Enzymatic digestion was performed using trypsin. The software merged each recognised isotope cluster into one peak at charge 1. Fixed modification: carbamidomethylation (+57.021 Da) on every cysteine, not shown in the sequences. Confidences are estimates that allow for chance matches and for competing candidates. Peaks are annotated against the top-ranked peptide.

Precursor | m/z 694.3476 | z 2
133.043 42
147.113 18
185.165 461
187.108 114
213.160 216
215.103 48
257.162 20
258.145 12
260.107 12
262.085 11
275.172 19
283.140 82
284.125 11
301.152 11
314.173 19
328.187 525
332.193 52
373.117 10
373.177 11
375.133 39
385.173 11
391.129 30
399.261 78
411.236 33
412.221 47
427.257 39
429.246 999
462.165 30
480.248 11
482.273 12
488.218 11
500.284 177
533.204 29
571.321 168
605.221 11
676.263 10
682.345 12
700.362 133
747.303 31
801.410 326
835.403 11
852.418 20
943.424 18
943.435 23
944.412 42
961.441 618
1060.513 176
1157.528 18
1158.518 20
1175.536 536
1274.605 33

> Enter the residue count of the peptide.
A total of 13 residues.

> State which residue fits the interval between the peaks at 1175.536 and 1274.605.
Spacing 99.069 -> valine (V), residue mass 99.068.

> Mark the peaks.
147.113	y1
275.172	y2
332.193	y3
429.246	y4
500.284	y5
571.321	y6
700.362	y7
801.410	y8
961.441	y9
1060.513	y10
1175.536	y11
1274.605	y12
213.160	b2
328.187	b3
427.257	b4
257.162	y2-18
258.145	y2-17
411.236	y4-18
412.221	y4-17
943.435	y9-18
944.412	y9-17
1157.528	y11-18
1158.518	y11-17
185.165	a2
399.261	a4
187.108	VD-28 internal
215.103	VD internal
260.107	VC internal
262.085	CT internal
283.140	PGQ internal
314.173	VDV internal
373.117	CTE-18 internal
375.133	DVC internal
391.129	CTE internal
462.165	CTEA internal
133.043	imm C(cam)

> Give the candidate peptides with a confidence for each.
LVDVCTEAAPGQK
Confidence: firm, 99%
Runners-up: none

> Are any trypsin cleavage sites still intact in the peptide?
Zero.

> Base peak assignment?
What appears at m/z 429.246 is y4, namely the last 4 residues (PGQK), charge 1+.